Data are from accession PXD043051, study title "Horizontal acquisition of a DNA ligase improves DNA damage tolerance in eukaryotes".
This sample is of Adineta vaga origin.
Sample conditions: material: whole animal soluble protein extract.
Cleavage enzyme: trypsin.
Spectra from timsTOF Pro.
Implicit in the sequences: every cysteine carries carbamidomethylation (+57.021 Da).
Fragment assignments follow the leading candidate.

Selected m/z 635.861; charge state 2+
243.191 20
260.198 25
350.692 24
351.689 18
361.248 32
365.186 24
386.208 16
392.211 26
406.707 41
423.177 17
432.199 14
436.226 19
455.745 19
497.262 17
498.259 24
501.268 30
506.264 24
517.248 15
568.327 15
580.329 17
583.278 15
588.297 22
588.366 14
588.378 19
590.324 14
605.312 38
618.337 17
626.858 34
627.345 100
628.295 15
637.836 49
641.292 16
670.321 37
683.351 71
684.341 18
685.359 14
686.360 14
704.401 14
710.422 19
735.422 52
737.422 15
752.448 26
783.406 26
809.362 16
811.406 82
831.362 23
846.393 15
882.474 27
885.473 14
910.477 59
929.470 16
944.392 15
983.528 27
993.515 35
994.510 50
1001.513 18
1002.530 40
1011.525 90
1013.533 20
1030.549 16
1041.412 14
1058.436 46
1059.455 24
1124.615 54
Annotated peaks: 260.198 = y2+; 361.248 = y3+; 588.366 = y5+; 1001.513 = y9+; 501.268 = y9++; 568.327 = b5+; 683.351 = b6+; 811.406 = b7+; 910.477 = b8+; 455.745 = b8++; 1011.525 = b9+; 506.264 = b9++; 1124.615 = b10+; 686.360 = y6-NH3+; 983.528 = y9-H2O+; 993.515 = b9-H2O+; 994.510 = b9-NH3+; 497.262 = b9-H2O++; 626.858 = precursor-H2O++; 627.345 = precursor-NH3++; 641.292 = internal PSNDQV
Candidates, best first:
  LRPSNDQVTIK | 99%
Monoisotopic mass: 1269.7041 Da; Matched intensity: 46%; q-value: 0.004; Observed mass: 1269.707 Da